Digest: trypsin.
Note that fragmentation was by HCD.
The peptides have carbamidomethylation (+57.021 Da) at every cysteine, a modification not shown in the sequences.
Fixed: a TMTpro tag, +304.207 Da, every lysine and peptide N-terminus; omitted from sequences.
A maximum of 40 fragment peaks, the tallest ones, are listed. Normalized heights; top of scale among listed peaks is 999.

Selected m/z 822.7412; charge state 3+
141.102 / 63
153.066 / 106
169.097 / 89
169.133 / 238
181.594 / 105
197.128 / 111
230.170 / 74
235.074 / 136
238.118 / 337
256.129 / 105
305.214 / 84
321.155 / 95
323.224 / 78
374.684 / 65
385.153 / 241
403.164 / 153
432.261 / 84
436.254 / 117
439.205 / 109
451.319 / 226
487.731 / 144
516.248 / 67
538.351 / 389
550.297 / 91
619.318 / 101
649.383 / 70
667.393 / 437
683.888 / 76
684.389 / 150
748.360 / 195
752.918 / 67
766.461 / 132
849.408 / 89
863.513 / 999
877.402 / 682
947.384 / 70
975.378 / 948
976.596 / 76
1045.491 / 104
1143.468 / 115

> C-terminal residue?
Lysine (K)

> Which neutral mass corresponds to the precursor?
2465.202 Da, found by subtracting 1.00728 from the m/z and multiplying the difference by 3.

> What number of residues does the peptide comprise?
Peptide length = 16 residues.

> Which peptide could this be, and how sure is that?
1) MNS[+79.9663]EEPASM[+15.9949]ILPVESK	secure

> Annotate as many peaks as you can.
mz,ion
141.102,int. PA-CO
169.097,int. PA
169.133,int. PV-CO
197.128,int. PV
235.074,int. SM[+15.9949]
238.118,int. PAS-H2O
256.129,int. PAS
305.214,intact tag
403.164,int. PASM[+15.9949]
432.261,y5++
436.254,b1
451.319,y1
516.248,int. PASM[+15.9949]I
538.351,y2
550.297,b2
619.318,b3-H3PO4
649.383,y3-H2O
667.393,y3
748.360,b4-H3PO4
766.461,y4
863.513,y5
877.402,b5-H3PO4
947.384,a5
975.378,b5
976.596,y6
1045.491,b7-H3PO4
1143.468,b7

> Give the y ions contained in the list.
y1, y2, y3, y4, y5 and y6.

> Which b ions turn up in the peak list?
b1, b2, b5 and b7.

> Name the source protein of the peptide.
Cardiomyopathy-associated protein 5 (Cmya5, Q70KF4), residues 2190 to 2205.